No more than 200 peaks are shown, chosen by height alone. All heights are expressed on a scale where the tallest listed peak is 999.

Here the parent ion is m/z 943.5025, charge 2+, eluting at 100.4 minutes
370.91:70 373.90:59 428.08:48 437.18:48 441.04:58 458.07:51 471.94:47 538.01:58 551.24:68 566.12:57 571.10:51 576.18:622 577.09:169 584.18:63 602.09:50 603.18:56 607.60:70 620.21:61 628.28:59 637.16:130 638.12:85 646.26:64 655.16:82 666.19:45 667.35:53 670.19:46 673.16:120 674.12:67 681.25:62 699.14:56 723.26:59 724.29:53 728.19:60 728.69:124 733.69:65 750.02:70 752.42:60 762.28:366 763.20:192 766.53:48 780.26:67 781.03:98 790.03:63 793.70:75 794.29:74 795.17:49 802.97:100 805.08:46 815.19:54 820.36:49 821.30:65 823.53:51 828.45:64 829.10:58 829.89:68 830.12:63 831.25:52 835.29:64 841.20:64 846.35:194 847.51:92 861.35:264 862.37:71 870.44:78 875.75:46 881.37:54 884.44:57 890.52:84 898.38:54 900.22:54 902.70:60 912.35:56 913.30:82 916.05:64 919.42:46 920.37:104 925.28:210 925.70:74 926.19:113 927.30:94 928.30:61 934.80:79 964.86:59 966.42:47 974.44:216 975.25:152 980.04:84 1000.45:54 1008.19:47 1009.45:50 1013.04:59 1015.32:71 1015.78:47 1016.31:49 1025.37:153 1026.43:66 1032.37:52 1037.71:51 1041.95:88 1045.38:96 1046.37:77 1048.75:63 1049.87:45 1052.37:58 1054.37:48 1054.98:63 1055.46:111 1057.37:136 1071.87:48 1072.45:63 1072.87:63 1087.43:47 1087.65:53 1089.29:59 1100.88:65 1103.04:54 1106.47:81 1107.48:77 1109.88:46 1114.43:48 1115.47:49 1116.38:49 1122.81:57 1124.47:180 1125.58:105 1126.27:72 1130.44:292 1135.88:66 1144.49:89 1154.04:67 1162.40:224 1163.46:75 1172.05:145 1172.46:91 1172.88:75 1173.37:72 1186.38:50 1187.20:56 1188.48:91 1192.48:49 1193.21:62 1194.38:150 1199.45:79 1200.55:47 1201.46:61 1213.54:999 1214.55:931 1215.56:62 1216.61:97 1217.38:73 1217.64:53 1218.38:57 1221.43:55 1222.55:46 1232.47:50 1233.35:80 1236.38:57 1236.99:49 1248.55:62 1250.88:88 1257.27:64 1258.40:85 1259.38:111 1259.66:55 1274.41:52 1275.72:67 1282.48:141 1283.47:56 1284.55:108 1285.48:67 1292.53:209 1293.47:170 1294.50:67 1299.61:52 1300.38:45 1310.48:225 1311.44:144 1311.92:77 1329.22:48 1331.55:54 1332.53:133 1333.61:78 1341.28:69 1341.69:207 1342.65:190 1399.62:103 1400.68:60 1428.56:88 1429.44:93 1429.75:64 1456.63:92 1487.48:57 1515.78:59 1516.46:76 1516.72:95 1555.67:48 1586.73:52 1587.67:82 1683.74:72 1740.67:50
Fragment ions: 576.18 (y5), 762.28 (y6 +W), 861.35 (y7 +V), 974.44 (y8 +I), 1045.38 (y9 +A), 1213.54 (y11 +PA), 1284.55 (y12 +A), 1341.69 (y13 +G), 1428.56 (y14 +S), 1586.73 (y16 +AS), 458.07 (b4), 602.09 (b6 +SG), 673.16 (b7 +A), 912.35 (b10 +PAA), 1025.37 (b11 +I), 1124.47 (b12 +V), 1310.48 (b13 +W), 584.18 (b6-18), 655.16 (b7-18), 1106.47 (b12-18), 1292.53 (b13-18), 577.09 (y5 isotope), 674.12 (b7 isotope), 763.20 (y6 isotope), 862.37 (y7 isotope), 975.25 (y8 isotope), 1026.43 (b11 isotope), 1046.37 (y9 isotope), 1125.58 (b12 isotope), 1214.55 (y11 isotope), 1285.48 (y12 isotope), 1293.47 (b13-18 isotope), 1311.44 (b13 isotope), 1342.65 (y13 isotope), 1429.44 (y14 isotope)
Assignment: WLASSGAPAAIVWPFQGK (firm, 99%)
Chemical formula: C91H132N22O22
Monoisotopic mass: 1884.9887 Da
Precursor mass error: +1.0 ppm
Backbone bonds with an ion: 10 of 17
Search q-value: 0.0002
Order taken from the database: W1-L2, A3-S4, P8-A9, P14-K18

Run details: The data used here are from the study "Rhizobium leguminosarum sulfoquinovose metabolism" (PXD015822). The sample material stems from Rhizobium cf. leguminosarum. The sample: material: whole cell lysate; treatment: sulfoquinovose. The proteins underwent trypsin digestion. Spectra were recorded on LTQ Orbitrap Elite using CID fragmentation. MS2 resolution: low (0.5 m/z tolerance).